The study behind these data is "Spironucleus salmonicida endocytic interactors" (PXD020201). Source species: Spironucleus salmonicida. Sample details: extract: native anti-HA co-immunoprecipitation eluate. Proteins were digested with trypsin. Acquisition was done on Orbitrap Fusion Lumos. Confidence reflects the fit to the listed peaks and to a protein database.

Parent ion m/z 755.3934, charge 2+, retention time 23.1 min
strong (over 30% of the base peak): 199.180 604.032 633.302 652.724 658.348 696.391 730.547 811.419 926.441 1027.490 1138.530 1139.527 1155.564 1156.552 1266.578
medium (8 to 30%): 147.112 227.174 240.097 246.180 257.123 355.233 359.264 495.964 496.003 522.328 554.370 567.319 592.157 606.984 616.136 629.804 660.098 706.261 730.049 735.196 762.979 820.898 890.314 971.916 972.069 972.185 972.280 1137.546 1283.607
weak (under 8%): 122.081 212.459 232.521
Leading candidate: LLQQTDDSSYIVK
Certainty: 0.99
Precursor error: +0.0 ppm | Backbone bonds with an ion: 10 of 12 | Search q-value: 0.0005 | From protein: Uncharacterized protein (SS50377_10269, V6M7D1) | Protein positions: 571-583 | Protein's organism: Spironucleus salmonicida | Residues the ladder does not order: none
Fragment matches: y_1 at 147.11, y_2 at 246.18, y_3 at 359.26, y_4 at 522.33, y_6 at 696.39, y_7 at 811.42, y_8 at 926.44, y_9 at 1027.49, y_11 at 1283.61, b_2 at 227.17, b_3 at 355.23, y_10-H2O at 1137.55, y_10-NH3 at 1138.53, y_11-NH3 at 1266.58, y_11-H2O 2+ at 633.30, a_2 at 199.18, internal-QQ at 257.12, y_10-NH3 isotope at 1139.53